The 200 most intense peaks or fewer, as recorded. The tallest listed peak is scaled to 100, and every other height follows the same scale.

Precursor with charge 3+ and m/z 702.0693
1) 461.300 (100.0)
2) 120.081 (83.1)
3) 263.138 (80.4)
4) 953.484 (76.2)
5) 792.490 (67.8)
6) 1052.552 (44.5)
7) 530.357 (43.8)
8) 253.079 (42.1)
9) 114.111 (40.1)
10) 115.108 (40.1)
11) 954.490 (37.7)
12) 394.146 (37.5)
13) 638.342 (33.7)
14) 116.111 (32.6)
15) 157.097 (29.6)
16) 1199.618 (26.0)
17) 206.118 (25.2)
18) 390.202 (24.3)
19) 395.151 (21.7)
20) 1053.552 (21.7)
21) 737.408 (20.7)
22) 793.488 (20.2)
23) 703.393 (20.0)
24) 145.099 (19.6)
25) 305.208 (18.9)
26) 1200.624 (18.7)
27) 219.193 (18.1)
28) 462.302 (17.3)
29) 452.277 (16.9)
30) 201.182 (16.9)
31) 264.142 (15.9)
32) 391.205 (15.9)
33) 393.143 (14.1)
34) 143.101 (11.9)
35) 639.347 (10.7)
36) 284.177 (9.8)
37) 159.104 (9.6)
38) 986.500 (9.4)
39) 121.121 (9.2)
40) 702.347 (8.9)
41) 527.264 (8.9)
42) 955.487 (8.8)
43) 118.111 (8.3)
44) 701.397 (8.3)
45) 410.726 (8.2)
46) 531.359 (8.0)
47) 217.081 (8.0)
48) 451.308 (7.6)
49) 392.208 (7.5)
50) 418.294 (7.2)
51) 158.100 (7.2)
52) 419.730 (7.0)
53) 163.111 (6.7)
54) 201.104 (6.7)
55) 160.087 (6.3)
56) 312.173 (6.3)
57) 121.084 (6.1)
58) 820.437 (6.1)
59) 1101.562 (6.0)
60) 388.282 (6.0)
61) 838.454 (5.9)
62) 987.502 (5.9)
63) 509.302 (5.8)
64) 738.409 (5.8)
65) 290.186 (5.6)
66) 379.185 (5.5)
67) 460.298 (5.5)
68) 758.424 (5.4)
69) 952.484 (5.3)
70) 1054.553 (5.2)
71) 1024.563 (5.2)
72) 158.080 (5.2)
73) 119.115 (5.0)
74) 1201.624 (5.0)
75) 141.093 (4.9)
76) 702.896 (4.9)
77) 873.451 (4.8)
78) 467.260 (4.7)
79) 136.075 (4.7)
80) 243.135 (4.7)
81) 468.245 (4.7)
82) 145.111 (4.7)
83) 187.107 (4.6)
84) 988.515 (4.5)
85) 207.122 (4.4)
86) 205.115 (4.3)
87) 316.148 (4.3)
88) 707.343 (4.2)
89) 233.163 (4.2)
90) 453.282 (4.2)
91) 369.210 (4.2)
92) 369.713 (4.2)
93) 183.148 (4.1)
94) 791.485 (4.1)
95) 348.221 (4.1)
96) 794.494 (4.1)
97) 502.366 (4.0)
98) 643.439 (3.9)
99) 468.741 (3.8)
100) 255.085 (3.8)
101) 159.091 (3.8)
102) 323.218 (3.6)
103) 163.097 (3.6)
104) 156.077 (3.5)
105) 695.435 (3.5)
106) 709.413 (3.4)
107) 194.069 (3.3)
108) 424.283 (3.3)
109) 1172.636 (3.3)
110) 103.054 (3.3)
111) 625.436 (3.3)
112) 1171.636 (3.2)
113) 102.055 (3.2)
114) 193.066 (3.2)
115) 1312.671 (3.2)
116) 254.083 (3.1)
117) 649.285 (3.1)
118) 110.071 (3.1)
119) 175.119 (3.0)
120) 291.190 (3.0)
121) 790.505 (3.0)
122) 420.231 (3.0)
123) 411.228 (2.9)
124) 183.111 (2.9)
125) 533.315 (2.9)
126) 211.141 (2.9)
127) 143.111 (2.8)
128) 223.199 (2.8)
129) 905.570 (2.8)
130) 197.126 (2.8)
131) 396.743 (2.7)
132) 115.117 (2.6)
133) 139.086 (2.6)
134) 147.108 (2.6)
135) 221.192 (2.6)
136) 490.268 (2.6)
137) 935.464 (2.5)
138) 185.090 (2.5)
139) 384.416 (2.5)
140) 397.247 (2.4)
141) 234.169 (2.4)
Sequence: (itraq8)-FGEVTDVFIPK(itraq8)PF
Posterior probability: 99%
Modified residues: an iTRAQ 8-plex tag on the N-terminus and an iTRAQ 8-plex tag on K11
Formula: C88[13C]14H154N20[15N]2O25
Matched intensity: 44%
Bond coverage: 11 of 12
Precursor neutral mass: 2103.186 Da
Cleavage: one end was not made by the enzyme
Fragment ions: 102.06 (E immonium), 114.11 (tag reporter), 115.11 (tag reporter), 115.12 (tag reporter), 116.11 (tag reporter), 118.11 (tag reporter), 119.12 (tag reporter), 121.12 (tag reporter), 263.14 (y2), 264.14 (y2 isotope), 305.21 (tag ion), 316.15 (int. VTD), 348.22 (y3++), 396.74 (y4++), 397.25 (y4++ isotope), 424.28 (a1), 452.28 (b1), 453.28 (b1 isotope), 509.30 (b2), 638.34 (b3), 639.35 (b3 isotope), 643.44 (int. IPK(itraq8)), 695.44 (y3), 709.41 (a4), 737.41 (b4), 738.41 (b4 isotope), 790.51 (int. FIPK(itraq8)), 792.49 (y4), 793.49 (y4 isotope), 794.49 (y4 2nd isotope), 838.45 (b5), 905.57 (y5), 935.46 (b6-H2O), 953.48 (b6), 954.49 (b6 isotope), 955.49 (b6 2nd isotope), 1052.55 (b7), 1053.55 (b7 isotope), 1054.55 (b7 2nd isotope), 1199.62 (b8), 1200.62 (b8 isotope), 1201.62 (b8 2nd isotope)

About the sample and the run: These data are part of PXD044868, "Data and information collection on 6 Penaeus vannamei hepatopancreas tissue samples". Taxonomy: Penaeus vannamei. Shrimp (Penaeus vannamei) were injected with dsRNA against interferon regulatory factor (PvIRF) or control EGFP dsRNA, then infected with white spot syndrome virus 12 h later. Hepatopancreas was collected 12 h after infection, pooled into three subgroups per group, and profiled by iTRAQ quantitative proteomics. Conditions of this sample: material: hepatopancreas; treatment: white spot syndrome virus infection; time: 12 h post infection. The sample was digested using trypsin. Acquired on Q Exactive HF.